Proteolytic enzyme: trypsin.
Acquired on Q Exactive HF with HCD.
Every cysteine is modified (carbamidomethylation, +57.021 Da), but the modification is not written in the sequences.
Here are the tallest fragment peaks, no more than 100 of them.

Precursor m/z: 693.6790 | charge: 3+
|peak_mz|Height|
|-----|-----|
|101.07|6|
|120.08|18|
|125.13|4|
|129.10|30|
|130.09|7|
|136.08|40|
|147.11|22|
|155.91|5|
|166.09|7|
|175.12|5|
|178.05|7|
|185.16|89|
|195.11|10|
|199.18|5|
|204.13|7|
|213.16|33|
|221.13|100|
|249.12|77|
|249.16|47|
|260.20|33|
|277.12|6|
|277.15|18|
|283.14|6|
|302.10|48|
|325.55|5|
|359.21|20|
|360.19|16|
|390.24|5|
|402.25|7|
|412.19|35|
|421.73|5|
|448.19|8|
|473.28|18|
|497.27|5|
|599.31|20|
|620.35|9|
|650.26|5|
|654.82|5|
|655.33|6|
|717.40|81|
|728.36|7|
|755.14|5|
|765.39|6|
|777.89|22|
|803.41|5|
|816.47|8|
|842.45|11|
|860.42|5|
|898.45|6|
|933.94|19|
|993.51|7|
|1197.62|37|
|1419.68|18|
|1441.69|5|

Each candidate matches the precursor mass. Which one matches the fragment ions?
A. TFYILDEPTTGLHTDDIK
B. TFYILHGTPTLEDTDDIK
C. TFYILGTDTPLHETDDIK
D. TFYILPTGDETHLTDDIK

Choose A, TFYILDEPTTGLHTDDIK. Matched b and y ions: 10 for A, 6 for B, 6 for C and 6 for D.

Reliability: very high
Fragment annotation:
immonium F	120.08
y1-H2O	129.10
y1-NH3	130.09
immonium Y	136.08
y1	147.11
a2	221.13
b2	249.12
int YI-CO	249.16
y2	260.20
int YI	277.15
int YIL	390.24
b3	412.19
y11++	599.31
b5-H2O	620.35
y12-H2O++	654.82
y12-NH3++	655.33
y6	728.36
y14++	777.89
y8	898.45
y11	1197.62
y13	1441.69